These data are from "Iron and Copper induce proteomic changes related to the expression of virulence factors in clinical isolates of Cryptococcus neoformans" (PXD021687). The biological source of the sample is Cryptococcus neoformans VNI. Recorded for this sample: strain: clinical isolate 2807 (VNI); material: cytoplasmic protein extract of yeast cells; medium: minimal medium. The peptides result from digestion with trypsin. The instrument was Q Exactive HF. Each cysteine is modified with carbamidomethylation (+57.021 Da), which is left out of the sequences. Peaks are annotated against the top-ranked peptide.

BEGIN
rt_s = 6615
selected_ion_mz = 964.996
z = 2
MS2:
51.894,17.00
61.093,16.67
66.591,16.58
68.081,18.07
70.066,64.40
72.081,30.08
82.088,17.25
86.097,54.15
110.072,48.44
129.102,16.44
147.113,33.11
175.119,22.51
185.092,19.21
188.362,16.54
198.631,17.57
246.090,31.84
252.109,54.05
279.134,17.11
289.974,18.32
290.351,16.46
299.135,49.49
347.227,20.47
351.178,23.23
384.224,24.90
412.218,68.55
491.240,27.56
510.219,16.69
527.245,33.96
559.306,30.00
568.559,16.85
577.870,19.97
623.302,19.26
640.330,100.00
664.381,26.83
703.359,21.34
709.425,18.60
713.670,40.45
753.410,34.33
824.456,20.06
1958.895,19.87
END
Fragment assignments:
70.066  imm(P)
86.097  imm(L/I)
129.102  y1-H2O
147.113  y1
299.135  internal-PSN
347.227  y3
412.218  internal-PSNI
510.219  b5-NH3
527.245  b5
559.306  y5
623.302  b6-NH3
640.330  b6
703.359  y7
753.410  b7
824.456  b8
Proposed peptides: {"IDPSNILALSSDGSPDSLK": "good"}
Chemical formula: C82H137N21O32 | Calculated monoisotopic mass: 1927.9739 Da | Intensity explained: 49% | Backbone bonds with an ion: 8 of 18 | Species: Cryptococcus neoformans | Measured neutral mass: 1927.977 Da